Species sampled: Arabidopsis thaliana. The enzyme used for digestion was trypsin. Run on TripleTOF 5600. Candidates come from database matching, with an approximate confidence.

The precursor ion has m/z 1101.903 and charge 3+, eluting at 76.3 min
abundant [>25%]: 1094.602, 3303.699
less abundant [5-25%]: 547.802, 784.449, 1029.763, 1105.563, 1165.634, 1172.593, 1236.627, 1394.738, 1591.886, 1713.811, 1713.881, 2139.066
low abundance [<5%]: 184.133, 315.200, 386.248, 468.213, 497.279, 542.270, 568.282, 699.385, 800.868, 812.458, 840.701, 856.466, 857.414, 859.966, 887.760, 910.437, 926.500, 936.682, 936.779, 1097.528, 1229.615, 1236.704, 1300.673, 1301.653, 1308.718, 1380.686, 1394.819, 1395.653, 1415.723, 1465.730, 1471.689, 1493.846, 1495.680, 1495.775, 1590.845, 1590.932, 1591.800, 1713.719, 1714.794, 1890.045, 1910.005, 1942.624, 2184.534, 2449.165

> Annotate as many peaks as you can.
315.200 [y3], 386.248 [y4], 784.449 [y10], 926.500 [y12], 1094.602 [y14], 547.802 [y14++], 1165.634 [y15], 1236.704 [y16], 1394.738 [y18], 1493.846 [y19], 1590.845 [y20], 859.966 [y22++], 1890.045 [y25], 699.385 [b6], 812.458 [b7], 1172.593 [b10], 1229.615 [b11], 1300.673 [b12], 1471.689 [b15], 1713.811 [b19], 857.414 [b19++], 1910.005 [b21], 2139.066 [b24], 1105.563 [b25++], 2449.165 [b28], 568.282 [b5-H2O], 1415.723 [b34-NH3++], 3303.699 [prec], 497.279 [internal-PVSAAA], 1714.794 [b19 13C]

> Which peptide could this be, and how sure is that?
RNVTDLIM[Oxidation]NVGAGGGGGGAPVSAAAPAAAGGAAAAAPAK
Match confidence: 99%

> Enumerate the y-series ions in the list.
y3, y4, y10, y12, y14, y15, y16, y18, y19, y20, y22 and y25.

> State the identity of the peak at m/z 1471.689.
That's b15 at m/z 1471.689, in other words the first 15 residues (RNVTDLIMNVGAGGG), charge 1+.

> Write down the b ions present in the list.
b6, b7, b10, b11, b12, b15, b19, b21, b24, b25 and b28.

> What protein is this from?
Large ribosomal subunit protein P1z (RPP1B, O23095), residues 54 to 92 (shared; other genes: 2).